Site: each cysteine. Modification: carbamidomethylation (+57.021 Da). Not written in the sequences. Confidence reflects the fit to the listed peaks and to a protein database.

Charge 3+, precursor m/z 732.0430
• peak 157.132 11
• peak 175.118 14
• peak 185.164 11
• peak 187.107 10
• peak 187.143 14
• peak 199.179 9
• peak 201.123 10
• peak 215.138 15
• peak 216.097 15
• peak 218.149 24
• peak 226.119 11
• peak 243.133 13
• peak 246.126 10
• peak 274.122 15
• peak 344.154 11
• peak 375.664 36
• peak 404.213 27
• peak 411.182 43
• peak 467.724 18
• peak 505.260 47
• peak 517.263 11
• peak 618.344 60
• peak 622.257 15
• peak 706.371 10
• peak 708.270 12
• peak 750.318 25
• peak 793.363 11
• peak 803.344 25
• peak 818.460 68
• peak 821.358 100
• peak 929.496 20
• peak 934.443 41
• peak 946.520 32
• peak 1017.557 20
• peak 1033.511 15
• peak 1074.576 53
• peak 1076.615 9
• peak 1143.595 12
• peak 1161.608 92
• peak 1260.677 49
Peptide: LCGSGFQAIVSGAQSILTGEAK - near certain
Mods: only the fixed ones | Matched intensity: 79% | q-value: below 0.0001 | Species: Nasonia vitripennis | Stretches of unproven order: L1-C2, G3-Q7, S15-I16, G19-E20, A21-K22
What each peak is: 187.107 -> int(VS) | 187.143 -> int(LT-CO) | 201.123 -> y2-NH3 | 215.138 -> int(LT) | 216.097 -> int(QS) | 218.149 -> y2 | 246.126 -> a2 | 274.122 -> b2 | 344.154 -> int(SGAQ) | 404.213 -> y4 | 505.260 -> y5 | 618.344 -> y6 | 750.318 -> b7 | 793.363 -> a8 | 803.344 -> b8-H2O | 818.460 -> y8 | 821.358 -> b8 | 929.496 -> y9-NH3 | 934.443 -> b9 | 946.520 -> y9 | 1017.557 -> y10 | 1033.511 -> b10 | 1074.576 -> y11 | 1143.595 -> y12-H2O | 1161.608 -> y12 | 1260.677 -> y13

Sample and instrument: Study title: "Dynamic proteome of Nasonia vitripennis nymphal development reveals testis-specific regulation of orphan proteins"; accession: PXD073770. The biological source of the sample is Nasonia vitripennis. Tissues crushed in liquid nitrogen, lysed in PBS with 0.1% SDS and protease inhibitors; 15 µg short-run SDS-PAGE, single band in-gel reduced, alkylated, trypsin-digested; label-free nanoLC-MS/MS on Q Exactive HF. Digestion of the proteins employed trypsin. The instrument used was Q Exactive HF.